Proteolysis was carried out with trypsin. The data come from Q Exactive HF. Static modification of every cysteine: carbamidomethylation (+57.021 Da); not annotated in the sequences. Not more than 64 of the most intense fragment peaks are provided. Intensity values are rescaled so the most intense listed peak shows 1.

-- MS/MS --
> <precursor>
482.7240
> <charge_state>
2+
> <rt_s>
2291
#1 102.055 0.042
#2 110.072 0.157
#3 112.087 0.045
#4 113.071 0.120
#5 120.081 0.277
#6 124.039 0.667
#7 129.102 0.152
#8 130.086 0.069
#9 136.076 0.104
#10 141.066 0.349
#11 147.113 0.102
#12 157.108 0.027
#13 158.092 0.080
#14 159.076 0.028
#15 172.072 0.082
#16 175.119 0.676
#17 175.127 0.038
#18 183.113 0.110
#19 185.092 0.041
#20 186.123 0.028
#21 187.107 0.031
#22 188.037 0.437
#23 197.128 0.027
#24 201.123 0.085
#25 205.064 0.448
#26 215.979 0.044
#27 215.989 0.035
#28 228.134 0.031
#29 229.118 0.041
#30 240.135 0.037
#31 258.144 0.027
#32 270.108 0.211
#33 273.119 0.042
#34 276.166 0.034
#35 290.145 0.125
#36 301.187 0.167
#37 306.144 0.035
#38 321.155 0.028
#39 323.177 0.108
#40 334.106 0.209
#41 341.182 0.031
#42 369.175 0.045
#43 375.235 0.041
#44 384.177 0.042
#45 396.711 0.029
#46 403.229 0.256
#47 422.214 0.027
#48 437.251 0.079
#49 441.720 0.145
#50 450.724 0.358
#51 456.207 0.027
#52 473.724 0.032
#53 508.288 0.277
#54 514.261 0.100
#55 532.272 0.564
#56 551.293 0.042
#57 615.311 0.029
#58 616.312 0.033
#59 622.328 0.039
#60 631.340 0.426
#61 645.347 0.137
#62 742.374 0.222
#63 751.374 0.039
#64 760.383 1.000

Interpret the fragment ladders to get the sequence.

A precursor at m/z 482.7240 with charge 2+ means a neutral mass of 963.433 Da.

The y series goes from the C-terminus, and its starting value is water plus a proton (19.018):
y1 175.119: +156.101 = R
y2 290.145: +115.026 = D
y3 403.229: +113.084 = L/I
y4 532.272: +129.043 = E
y5 631.340: +99.068 = V
y6 760.383: +129.043 = E
Interval from the last y ion to the full peptide (MH+): 204.06 = maybe G + M(+15.99); order not shown

b ions read from the N-terminal end; the starting point is a proton (1.007):
b2 205.064: +204.057 = maybe G + M(+15.99); order not shown
b3 334.106: +129.042 = E

Combined: [gap 204.057]EVELDR. These steps give only the mass of each gap. L = Leu or Ile.

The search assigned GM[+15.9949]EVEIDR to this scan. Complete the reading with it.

204.057 Da is GM[+15.9949], whose residues add up to 204.057.
Whole peptide: calculated 963.433 Da, measured 963.433.

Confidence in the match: high
Ions assigned: 102.055 = immonium E | 112.087 = immonium R-NH3 | 141.066 = b(2)-CH4SO+ | 157.108 = y(1)-H2O+ | 158.092 = y(1)-NH3+ | 175.119 = y(1)+ | 201.123 = internal-EV-CO | 205.064 = b(2)+ | 229.118 = internal-EV | 270.108 = b(3)-CH4SO+ | 273.119 = y(2)-NH3+ | 290.145 = y(2)+ | 334.106 = b(3)+ | 369.175 = b(4)-CH4SO+ | 403.229 = y(3)+ | 450.724 = p-CH4SO++ | 514.261 = y(4)-H2O+ | 532.272 = y(4)+ | 631.340 = y(5)+ | 742.374 = y(6)-H2O+ | 760.383 = y(6)+